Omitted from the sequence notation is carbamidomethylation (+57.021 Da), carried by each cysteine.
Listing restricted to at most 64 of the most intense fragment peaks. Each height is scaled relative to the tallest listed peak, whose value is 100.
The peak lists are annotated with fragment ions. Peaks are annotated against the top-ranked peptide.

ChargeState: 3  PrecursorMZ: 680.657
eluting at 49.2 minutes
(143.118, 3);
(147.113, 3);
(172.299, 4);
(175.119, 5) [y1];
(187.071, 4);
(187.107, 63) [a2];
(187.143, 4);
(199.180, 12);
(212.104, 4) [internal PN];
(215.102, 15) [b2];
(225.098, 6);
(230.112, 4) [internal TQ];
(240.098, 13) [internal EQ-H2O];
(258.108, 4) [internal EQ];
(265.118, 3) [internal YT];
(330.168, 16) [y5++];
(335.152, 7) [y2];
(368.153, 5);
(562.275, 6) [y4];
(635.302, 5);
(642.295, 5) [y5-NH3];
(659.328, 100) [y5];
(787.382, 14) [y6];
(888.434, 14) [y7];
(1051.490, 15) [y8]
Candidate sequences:
  DVEQQFK(+114.04)YTQPNICR 99%
Molecular formula: C87H134N26O29S | Theoretical neutral mass: 2038.9531 Da | Matched intensity: 87% | Cleavages seen: 8 of 14 | From protein: DNA replication licensing factor MCM6 (Mcm6, P97311) | Position in protein: 167-181 | Species: Mus musculus | Observed mass: 2038.949 Da | Stretches of unproven order: D1-V2, E3-K7, N12-I13

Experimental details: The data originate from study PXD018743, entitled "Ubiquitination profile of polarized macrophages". Derived from Mus musculus. Recorded for this sample: material: macrophages; treatment: interleukin-4; extract: K-ε-GG ubiquitin remnant peptide enrichment. Protease used: trypsin. The measurements used Q Exactive as the mass spectrometer and HCD for fragmentation.